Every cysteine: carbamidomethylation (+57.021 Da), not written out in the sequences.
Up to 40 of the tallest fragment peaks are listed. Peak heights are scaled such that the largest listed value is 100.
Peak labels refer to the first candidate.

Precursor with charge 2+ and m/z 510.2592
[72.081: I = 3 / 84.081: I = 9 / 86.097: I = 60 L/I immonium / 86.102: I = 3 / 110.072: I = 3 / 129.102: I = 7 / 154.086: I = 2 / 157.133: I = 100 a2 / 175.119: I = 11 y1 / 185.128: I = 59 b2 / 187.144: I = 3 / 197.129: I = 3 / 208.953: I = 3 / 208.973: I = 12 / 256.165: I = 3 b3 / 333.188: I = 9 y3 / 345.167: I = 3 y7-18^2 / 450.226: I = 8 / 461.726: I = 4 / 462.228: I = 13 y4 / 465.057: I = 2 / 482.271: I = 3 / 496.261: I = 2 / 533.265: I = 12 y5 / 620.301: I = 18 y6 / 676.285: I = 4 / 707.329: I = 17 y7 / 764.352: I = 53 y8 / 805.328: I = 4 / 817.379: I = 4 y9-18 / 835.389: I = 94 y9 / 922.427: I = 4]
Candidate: ALAGSSAESAR
Confidence: 0.99
Formula: C40H70N14O17; Intensity explained: 85%; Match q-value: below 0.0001; Organism: Amycolatopsis mediterranei; Stretches of unproven order: A1-L2, S9-A10

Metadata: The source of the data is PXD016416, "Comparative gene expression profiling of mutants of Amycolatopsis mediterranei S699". Sample organism: Amycolatopsis mediterranei S699. For digestion, trypsin was used. The instrument in this experiment was Q Exactive.